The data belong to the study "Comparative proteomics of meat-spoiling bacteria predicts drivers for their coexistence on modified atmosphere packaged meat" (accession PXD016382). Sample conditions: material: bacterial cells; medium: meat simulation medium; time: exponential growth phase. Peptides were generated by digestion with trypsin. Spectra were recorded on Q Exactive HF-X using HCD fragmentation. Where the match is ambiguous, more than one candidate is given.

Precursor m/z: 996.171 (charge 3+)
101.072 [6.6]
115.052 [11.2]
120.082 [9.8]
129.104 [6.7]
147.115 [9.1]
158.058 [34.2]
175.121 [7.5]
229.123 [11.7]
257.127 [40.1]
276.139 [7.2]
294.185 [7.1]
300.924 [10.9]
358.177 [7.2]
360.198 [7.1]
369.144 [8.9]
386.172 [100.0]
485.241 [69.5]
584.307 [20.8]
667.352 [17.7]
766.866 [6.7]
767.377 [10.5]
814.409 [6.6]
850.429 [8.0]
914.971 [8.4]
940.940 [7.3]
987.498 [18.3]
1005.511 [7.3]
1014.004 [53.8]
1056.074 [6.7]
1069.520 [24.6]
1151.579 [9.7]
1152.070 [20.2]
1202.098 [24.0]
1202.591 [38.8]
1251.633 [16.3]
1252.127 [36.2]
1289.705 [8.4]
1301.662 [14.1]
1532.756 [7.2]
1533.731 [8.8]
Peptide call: [Carbamyl]-NVEVVTFQPTEGPDDLDKHYQEALAK
Assignment confidence: 40%
Peak assignments:
101.072 [6.6] imm Q
115.052 [11.2] ?
120.082 [9.8] imm F
129.104 [6.7] y1-H2O
147.115 [9.1] y1
158.058 [34.2] b1
175.121 [7.5] ?
229.123 [11.7] int(VE)
257.127 [40.1] b2
276.139 [7.2] int(FQ)
294.185 [7.1] ?
300.924 [10.9] ?
358.177 [7.2] a3
360.198 [7.1] ?
369.144 [8.9] b3-NH3
386.172 [100.0] b3
485.241 [69.5] b4
584.307 [20.8] b5
667.352 [17.7] b6-H2O
766.866 [6.7] ?
767.377 [10.5] ?
814.409 [6.6] ?
850.429 [8.0] y15^2
914.971 [8.4] ?
940.940 [7.3] ?
987.498 [18.3] ?
1005.511 [7.3] ?
1014.004 [53.8] y18^2
1056.074 [6.7] ?
1069.520 [24.6] y19-NH3^2
1151.579 [9.7] ?
1152.070 [20.2] ?
1202.098 [24.0] y21^2
1202.591 [38.8] y21^2 isotope
1251.633 [16.3] y22^2
1252.127 [36.2] y22^2 isotope
1289.705 [8.4] ?
1301.662 [14.1] ?
1532.756 [7.2] ?
1533.731 [8.8] ?